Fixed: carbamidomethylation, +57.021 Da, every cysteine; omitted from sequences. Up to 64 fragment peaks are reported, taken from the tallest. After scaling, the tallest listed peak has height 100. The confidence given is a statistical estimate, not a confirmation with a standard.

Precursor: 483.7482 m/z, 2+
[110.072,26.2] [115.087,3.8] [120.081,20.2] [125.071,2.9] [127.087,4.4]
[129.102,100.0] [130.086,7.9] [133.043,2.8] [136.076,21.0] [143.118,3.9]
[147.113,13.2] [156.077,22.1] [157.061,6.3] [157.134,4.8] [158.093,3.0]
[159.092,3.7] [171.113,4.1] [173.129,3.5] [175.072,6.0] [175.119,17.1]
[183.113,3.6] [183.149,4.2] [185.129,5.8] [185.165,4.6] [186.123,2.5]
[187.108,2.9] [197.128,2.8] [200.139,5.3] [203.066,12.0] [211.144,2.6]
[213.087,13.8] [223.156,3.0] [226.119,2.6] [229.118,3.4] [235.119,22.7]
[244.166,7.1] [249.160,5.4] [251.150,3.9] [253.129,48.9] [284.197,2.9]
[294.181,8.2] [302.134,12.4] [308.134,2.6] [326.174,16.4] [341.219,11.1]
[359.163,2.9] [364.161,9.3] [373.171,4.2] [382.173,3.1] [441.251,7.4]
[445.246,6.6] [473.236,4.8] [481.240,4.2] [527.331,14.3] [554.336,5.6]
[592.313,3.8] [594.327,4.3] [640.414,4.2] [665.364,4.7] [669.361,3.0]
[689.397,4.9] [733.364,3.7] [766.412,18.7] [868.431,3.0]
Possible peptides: {"SDVALVEPH": 0.99}
Calculated mass: 965.4818 Da | Explained intensity: 33% | Cleavages seen: 7 of 8 | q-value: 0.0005 | Observed mass: 965.482 Da | Stretches of unproven order: S1-D2
Ions assigned: y1 156.077, y2 253.129, y3 382.173, y4 481.240, y5 594.327, y6 665.364, b2 203.066, b3 302.134, b4 373.171, y2-H2O 235.119, y3-H2O 364.161, a2 175.072, internal VAL 284.197, internal VEP 326.174, H immonium 110.072

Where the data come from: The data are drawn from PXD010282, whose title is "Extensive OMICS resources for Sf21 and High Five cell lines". Species listed for the study: Spodoptera frugiperda and Trichoplusia ni. Cleavage enzyme: trypsin. Multiply charged fragments may be listed at their singly charged m/z, since the data were charge-deconvoluted.